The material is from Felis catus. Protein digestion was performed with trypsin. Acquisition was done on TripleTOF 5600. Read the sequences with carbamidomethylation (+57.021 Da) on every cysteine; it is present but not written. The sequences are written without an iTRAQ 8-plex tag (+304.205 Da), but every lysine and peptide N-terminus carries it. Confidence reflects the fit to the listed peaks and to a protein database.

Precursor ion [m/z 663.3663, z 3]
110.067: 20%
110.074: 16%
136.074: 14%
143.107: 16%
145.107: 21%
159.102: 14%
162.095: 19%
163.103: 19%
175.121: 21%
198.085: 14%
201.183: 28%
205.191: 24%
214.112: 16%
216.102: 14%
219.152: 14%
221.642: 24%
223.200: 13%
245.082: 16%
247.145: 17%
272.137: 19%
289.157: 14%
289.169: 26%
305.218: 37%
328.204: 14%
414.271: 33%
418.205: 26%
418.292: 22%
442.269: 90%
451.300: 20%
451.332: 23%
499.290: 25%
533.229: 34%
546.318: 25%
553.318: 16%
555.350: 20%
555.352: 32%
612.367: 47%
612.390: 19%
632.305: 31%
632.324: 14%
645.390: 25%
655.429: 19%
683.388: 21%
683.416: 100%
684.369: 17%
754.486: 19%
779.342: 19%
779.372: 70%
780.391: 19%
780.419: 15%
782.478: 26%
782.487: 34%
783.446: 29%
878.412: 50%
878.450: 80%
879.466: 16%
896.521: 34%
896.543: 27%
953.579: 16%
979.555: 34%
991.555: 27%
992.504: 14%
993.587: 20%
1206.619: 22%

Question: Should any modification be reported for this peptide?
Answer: No.

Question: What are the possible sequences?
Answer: {"HLGAVNTIVFVDENR": "99%"}

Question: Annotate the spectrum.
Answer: 683.416 b4; 442.269 b1; 878.450 y7; 779.372 y6; 612.367 b3; 533.229 y4; 782.487 b5; 896.521 b6; 979.555 b7-H2O; 414.271 a1; 555.352 b2; 632.305 y5; 418.205 y3; 499.290 b7^2; 221.642 b1^2; 1206.619 y10; 175.121 y1; 754.486 a5; 272.137 y2-NH3; 247.145 internal-VF; 110.074 imm. H; 289.157 y2